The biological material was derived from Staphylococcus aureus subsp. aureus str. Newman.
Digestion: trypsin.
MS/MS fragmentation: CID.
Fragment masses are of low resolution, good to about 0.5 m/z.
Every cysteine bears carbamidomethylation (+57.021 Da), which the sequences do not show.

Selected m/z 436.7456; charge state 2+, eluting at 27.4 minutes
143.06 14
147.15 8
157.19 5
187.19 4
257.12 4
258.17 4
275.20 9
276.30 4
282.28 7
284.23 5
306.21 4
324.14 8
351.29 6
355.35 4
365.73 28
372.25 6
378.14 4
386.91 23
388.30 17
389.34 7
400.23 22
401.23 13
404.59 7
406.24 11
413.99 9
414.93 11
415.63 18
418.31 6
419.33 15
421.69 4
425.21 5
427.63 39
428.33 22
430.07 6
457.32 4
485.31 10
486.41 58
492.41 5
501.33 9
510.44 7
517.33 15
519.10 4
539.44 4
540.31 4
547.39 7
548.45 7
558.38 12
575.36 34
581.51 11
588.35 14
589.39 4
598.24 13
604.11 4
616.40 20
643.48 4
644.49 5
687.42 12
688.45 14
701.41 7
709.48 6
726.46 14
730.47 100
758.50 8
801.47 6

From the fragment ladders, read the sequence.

The precursor m/z of 436.7456 at charge 2+ translates to a neutral mass of 871.477 Da.

y ions in order from the C-terminus, measured from water plus a proton (19.018):
y1 147.15: +128.13 = K/Q
y2 275.20: +128.05 = K/Q
y3 388.30: +113.10 = L/I
y4 501.33: +113.03 = L/I
y5 616.40: +115.07 = D
y6 730.47: +114.07 = N
y7 801.47: +71.00 = A
Mass difference, last y ion to MH+: 71.01 = A

Reading the b ions from the N-terminus, with a proton (1.007) as the start:
b2 143.06: +142.05 = a gap consistent with A + A
b3 257.12: +114.06 = N
b4 372.25: +115.13 = D
b5 485.31: +113.06 = L/I
b6 598.24: +112.93 = L/I
b7 726.46: +128.22 = K/Q
MH+ minus water minus the last b ion: 128.01 = K/Q

For the matched peptide, AANDLLQK, the calculated mass is 871.476 Da. Telling L from I or K from Q takes more than these masses.

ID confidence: firm
Peak labels: 143.06 b2, 147.15 y1, 257.12 b3, 275.20 y2, 365.73 y6++, 372.25 b4, 388.30 y3, 427.63 precursor-H2O++, 457.32 a5, 485.31 b5, 501.33 y4, 598.24 b6, 616.40 y5, 709.48 b7-NH3, 726.46 b7, 730.47 y6, 801.47 y7